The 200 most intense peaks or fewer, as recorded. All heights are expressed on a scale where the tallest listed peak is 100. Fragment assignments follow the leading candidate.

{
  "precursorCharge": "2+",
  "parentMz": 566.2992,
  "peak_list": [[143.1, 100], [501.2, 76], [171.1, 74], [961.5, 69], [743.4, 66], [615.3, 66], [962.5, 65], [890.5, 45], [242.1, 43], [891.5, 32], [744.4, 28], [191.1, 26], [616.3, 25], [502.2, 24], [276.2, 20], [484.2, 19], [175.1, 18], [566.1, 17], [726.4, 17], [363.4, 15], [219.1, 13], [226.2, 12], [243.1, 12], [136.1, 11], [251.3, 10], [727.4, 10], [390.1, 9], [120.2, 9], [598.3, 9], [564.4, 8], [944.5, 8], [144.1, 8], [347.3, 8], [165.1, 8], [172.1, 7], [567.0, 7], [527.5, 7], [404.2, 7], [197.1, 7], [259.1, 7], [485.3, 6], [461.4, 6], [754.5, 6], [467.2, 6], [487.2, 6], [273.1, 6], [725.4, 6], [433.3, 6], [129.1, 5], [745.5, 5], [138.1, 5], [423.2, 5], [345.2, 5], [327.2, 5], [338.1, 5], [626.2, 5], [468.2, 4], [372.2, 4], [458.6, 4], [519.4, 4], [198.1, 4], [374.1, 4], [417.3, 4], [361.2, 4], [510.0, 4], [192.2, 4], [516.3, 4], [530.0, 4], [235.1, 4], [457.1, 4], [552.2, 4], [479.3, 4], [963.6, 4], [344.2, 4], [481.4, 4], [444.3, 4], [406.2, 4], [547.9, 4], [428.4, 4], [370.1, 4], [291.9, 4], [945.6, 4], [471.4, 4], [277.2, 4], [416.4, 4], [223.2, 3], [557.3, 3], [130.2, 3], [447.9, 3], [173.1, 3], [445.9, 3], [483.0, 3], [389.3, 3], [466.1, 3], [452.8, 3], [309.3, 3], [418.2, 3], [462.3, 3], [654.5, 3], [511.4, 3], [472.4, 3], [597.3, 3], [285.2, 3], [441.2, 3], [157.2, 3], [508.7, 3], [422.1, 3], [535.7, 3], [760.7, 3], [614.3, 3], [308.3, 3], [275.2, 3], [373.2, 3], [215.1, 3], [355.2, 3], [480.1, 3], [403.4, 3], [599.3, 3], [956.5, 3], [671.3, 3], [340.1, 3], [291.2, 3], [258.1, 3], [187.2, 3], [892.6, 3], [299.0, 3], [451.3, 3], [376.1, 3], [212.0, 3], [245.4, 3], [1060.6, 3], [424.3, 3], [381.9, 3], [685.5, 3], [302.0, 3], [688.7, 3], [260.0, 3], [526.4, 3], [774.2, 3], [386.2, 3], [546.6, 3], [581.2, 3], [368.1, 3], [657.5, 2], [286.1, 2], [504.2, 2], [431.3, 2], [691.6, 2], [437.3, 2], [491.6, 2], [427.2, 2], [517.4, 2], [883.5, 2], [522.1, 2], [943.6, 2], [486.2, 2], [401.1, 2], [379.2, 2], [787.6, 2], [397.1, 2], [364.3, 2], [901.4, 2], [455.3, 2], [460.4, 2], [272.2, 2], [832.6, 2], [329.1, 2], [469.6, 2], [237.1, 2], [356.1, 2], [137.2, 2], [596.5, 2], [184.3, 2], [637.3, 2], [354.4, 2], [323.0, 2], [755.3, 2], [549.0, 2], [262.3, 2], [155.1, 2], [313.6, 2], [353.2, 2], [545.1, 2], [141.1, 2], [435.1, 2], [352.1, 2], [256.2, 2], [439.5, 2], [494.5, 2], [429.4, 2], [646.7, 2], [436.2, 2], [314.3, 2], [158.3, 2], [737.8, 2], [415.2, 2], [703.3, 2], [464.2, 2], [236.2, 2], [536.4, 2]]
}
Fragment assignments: 175.1: y1 +R, 404.2: y3 +TK, 501.2: y4 +P, 251.3: y4^2, 615.3: y5 +N, 743.4: y6 +Q, 890.5: y7 +M[+15.9949], 242.1: b2 +[+42.0106]-AK, 484.2: y4-NH3, 597.3: y5-H2O, 598.3: y5-NH3, 725.4: y6-H2O, 726.4: y6-NH3, 363.4: y6-H2O^2, 614.3: b5-NH3, 485.3: y4-NH3 M+1, 502.2: y4 M+1, 599.3: y5-NH3 M+1, 616.3: y5 M+1, 727.4: y6-NH3 M+1, 744.4: y6 M+1, 891.5: y7 M+1
Rank 1: [+42.0106]-AKM[+15.9949]QNPTKR, 80%; AK[+42.0106]M[+15.9949]QNPTKR, 15%
The fragments leave the site open.

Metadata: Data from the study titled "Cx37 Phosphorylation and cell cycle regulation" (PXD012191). Organism of origin: Mus musculus. Sample conditions: strain: iRin37-WT (rat insulinoma cell line); material: cells, immunoprecipitated Cx37 gel band; genotype: doxycycline-inducible wild type Cx37; time: 24 h doxycycline induction; extract: Cx37 immunoprecipitation, in-gel trypsin digest. Note that the instrument was Orbitrap Fusion Lumos. Fragment masses are of low resolution, good to about 0.5 m/z.